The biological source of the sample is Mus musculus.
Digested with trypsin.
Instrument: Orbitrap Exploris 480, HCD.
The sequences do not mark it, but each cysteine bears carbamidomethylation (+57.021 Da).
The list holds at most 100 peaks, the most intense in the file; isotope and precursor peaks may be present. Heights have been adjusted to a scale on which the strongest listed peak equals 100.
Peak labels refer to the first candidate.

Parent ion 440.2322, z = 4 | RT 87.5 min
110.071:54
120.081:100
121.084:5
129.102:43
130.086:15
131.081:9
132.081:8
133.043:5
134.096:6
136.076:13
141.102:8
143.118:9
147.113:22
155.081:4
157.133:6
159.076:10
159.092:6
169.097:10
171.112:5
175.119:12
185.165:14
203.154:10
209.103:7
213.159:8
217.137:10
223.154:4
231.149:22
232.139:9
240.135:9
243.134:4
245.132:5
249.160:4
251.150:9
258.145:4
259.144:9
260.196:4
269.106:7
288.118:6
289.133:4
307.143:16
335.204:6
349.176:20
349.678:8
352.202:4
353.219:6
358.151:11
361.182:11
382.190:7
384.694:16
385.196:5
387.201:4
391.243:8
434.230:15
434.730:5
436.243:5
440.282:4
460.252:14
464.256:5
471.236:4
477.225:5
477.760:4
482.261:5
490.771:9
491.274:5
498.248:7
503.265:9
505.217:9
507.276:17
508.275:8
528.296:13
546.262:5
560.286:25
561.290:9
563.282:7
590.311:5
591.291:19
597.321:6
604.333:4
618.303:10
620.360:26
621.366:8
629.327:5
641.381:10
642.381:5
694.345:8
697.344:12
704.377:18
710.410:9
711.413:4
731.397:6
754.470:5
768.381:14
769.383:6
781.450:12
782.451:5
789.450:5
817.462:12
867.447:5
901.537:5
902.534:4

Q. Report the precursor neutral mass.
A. (m/z − 1.00728) × 4 = 1756.900 Da.

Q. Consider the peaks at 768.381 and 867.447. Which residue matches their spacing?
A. Subtraction gives 99.066, which matches the residue mass of valine (V) (99.068).

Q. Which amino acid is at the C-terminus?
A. It is lysine (K).

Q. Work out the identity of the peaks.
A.
mz,ion
110.071,immonium H
120.081,immonium F
121.084,immonium F 13C
129.102,y1-H2O
130.086,y1-NH3
133.043,immonium C(cam)
147.113,y1
240.135,b2-H2O
258.145,b2
289.133,y2-H2O
307.143,y2
349.176,y6++
349.678,y6++ 13C
353.219,b3-H2O
384.694,y7++
385.196,y7++ 13C
434.230,y8++
434.730,y8++ 13C
482.261,b4-H2O
490.771,y9++
491.274,y9++ 13C
503.265,y4
560.286,y5
561.290,y5 13C
629.327,b5-H2O
694.345,y12++
697.344,y6
768.381,y7
769.383,y7 13C
867.447,y8

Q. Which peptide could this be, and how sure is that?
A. EKLEFMLVAHGPVCK, 0.99
Probably mixed in: FGYHIIMVEGR (3+), giving y1 175.119, y2 232.139, y3 361.182, y4 460.252, b4 505.217, y5 591.291, b5 618.303, y6 704.377, y7 817.462